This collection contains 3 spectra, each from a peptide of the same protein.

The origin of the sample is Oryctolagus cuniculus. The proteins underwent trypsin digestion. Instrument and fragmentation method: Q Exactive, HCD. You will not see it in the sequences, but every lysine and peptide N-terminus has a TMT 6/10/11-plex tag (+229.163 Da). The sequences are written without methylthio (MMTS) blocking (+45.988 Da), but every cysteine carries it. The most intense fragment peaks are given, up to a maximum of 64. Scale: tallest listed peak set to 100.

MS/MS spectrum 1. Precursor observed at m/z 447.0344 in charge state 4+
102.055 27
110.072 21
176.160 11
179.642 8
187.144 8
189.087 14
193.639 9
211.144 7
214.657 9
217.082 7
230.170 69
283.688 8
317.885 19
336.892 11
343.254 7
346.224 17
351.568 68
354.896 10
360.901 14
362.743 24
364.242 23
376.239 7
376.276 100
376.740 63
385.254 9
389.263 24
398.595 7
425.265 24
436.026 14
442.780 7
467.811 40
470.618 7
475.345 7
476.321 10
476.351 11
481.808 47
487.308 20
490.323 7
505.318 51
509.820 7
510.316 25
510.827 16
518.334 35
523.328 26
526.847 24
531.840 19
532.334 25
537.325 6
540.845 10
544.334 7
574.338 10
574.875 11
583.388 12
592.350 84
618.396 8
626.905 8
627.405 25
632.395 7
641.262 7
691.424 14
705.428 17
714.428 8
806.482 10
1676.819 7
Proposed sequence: RLNRPLTLSEK
Certainty: 0.99
Annotation:
* 376.28 = y1
* 592.35 = y3
* 230.17 = intact tag
* 376.74 = b4-NH3^2+
* 505.32 = y2
* 481.81 = b6-NH3^2+
* 102.06 = Imm-E
* 532.33 = b7-NH3^2+
* 425.27 = b5-NH3^2+
* 487.31 = y2-H2O
* 531.84 = b7-H2O^2+
* 705.43 = y4
* 691.42 = y10-H2O^2+
* 189.09 = SE-CO internal
* 360.90 = b7^3+
* 540.85 = b7^2+
* 806.48 = y5
* 574.34 = y3-H2O
* 385.25 = b4^2+
* 193.64 = b1^2+
* 632.40 = b9-NH3^2+
* 490.32 = b6^2+
* 217.08 = SE internal
* 398.60 = b8^3+
* 442.78 = precursor-NH3^4+
* 470.62 = b10^3+
* 211.14 = PL internal

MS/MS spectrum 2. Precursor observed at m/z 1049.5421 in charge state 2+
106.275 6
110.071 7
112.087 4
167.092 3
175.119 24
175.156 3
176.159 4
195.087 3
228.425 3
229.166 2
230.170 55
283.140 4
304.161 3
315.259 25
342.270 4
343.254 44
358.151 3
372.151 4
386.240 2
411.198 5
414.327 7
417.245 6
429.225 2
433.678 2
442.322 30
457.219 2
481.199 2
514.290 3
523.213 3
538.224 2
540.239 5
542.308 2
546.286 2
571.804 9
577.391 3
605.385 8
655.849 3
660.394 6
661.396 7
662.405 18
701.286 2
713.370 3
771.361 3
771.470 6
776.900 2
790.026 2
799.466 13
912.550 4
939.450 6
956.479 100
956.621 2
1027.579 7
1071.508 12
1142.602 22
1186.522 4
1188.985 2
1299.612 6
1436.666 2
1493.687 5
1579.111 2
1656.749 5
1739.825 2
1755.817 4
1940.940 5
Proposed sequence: IVYGHLDDPANQEIER
Certainty: 0.99
Annotation:
* 956.48 = y8
* 230.17 = intact tag
* 343.25 = b1
* 442.32 = b2
* 315.26 = a1
* 175.12 = y1
* 1142.60 = b8
* 662.41 = b4
* 799.47 = b5
* 1071.51 = y9
* 571.80 = b8^2+
* 605.39 = b3
* 1027.58 = b7
* 110.07 = Imm-H
* 414.33 = a2
* 417.25 = y3
* 939.45 = y8-NH3
* 771.47 = a5
* 1299.61 = y11
* 1656.75 = y14
* 1493.69 = y13
* 540.24 = PANQE internal
* 411.20 = PANQ internal
* 1755.82 = y15
* 1186.52 = y10
* 283.14 = PAN internal
* 912.55 = b6
* 372.15 = NQE internal
* 112.09 = Imm-R-NH3
* 304.16 = y2
* 577.39 = a3
* 771.36 = y6-NH3
* 167.09 = GH-CO internal
* 655.85 = b10^2+
* 195.09 = GH internal
* 358.15 = YGH internal
* 546.29 = y4
* 1436.67 = y12
* 481.20 = HLDD internal
* 776.90 = b12^2+
* 457.22 = VYGH internal

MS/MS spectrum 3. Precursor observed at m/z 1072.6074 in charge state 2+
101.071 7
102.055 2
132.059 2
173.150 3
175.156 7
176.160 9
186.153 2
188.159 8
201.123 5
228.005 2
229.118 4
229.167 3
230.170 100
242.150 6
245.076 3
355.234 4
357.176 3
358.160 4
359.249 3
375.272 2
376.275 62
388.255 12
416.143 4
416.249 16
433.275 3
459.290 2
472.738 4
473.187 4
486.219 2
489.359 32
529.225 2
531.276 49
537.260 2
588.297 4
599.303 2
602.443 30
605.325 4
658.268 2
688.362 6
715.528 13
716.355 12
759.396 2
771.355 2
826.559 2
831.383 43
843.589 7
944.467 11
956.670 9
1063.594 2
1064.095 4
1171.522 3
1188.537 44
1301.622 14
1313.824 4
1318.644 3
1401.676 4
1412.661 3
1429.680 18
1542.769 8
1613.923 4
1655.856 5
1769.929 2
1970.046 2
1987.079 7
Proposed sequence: WDGQDLEDLQILIK
Certainty: 0.99
Annotation:
* 230.17 = intact tag
* 376.28 = y1
* 531.28 = b2
* 1188.54 = b8
* 831.38 = b5
* 489.36 = y2
* 602.44 = y3
* 1429.68 = b10
* 416.25 = b1
* 1301.62 = b9
* 715.53 = y4
* 716.36 = b4
* 388.26 = a1
* 944.47 = b6
* 956.67 = y6
* 1542.77 = b11
* 843.59 = y5
* 101.07 = Imm-Q
* 242.15 = LQ internal
* 688.36 = a4
* 1655.86 = b12
* 201.12 = DL-CO internal
* 1401.68 = a10
* 473.19 = DLED internal
* 588.30 = b3
* 358.16 = DLE internal
* 1613.92 = y12
* 1064.10 = precursor-NH3^2+
* 1313.82 = y9
* 355.23 = LQI internal
* 229.12 = DL internal
* 416.14 = DGQD internal
* 245.08 = ED internal
* 1412.66 = b10-NH3
* 359.25 = y1-NH3
* 357.18 = QDL internal
* 826.56 = y5-NH3
* 1063.59 = precursor-H2O^2+
* 486.22 = QDLE internal
* 102.06 = Imm-E

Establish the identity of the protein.
Aconitate hydratase, mitochondrial (ACO2, G1TUX2).

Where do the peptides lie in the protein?
RLNRPLTLSEK (76-86), IVYGHLDDPANQEIER (87-102), WDGQDLEDLQILIK (592-605).

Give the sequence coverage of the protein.
Of the 798 residues in the protein, the peptides cover 41, or 5%.